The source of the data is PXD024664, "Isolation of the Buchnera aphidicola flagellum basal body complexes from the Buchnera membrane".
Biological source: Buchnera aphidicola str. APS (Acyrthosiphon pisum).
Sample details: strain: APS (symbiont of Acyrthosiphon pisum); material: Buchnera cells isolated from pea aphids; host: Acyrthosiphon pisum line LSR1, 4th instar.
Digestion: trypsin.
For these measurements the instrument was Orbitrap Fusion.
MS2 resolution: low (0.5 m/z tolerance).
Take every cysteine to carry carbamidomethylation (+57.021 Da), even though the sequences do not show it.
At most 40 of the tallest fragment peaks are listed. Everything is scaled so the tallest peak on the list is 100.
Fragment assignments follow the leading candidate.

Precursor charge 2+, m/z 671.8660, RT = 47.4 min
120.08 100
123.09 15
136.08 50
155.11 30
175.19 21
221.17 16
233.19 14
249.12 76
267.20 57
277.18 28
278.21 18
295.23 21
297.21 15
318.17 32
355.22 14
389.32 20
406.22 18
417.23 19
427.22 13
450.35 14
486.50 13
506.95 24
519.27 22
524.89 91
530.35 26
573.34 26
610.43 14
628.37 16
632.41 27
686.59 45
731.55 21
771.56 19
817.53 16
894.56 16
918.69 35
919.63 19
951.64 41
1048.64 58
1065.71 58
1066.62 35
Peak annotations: y2+ at 278.21, y3+ at 406.22, y4+ at 519.27, y5+ at 632.41, y6+ at 731.55, y7+ at 894.56, y8+ at 951.64, y9+ at 1048.64, y9++ at 524.89, b2+ at 295.23, b9+ at 1065.71, y3-NH3+ at 389.32, b2-H2O+ at 277.18, a2+ at 267.20, immonium Y at 136.08, b9+ isotope at 1066.62
Leading candidate: FFPGYVLIQMK (99%)
Modified residues: none; Chemical formula: C67H99N13O14S; Theoretical neutral mass: 1341.7155 Da; Error: +1.4 ppm; Cleavages seen: 8 of 10; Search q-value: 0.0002; Source protein: Transcription termination/antitermination protein NusG (nusG, P57151)